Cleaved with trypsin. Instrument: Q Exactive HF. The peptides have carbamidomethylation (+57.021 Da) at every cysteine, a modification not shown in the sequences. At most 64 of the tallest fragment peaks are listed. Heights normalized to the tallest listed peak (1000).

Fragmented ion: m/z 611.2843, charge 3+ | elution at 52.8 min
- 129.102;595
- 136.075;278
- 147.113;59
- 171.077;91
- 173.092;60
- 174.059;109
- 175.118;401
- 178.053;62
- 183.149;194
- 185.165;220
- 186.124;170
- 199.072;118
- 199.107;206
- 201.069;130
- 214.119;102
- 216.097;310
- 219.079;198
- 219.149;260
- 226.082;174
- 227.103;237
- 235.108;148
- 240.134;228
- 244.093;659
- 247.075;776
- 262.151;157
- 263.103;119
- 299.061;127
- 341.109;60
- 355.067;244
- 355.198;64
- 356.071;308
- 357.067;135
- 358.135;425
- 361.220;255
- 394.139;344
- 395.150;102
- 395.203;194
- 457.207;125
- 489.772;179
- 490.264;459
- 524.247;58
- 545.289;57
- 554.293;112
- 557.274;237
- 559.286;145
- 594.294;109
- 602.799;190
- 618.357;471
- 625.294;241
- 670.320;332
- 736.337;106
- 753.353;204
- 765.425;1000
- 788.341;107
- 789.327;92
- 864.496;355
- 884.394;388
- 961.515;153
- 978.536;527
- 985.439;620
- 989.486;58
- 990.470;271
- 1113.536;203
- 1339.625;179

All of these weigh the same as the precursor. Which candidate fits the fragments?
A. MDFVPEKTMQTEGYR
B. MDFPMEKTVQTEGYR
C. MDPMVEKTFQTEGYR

MDFVPEKTMQTEGYR, listed as A.

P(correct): 99%
Annotated peaks:
136.075 → immonium Y
175.118 → y1
219.079 → a2
247.075 → b2
355.198 → int. PEK
394.139 → b3
395.203 → y3
524.247 → y4
557.274 → y9++
625.294 → y5
670.320 → y11++
753.353 → y6
884.394 → y7
985.439 → y8
1113.536 → y9
1339.625 → y11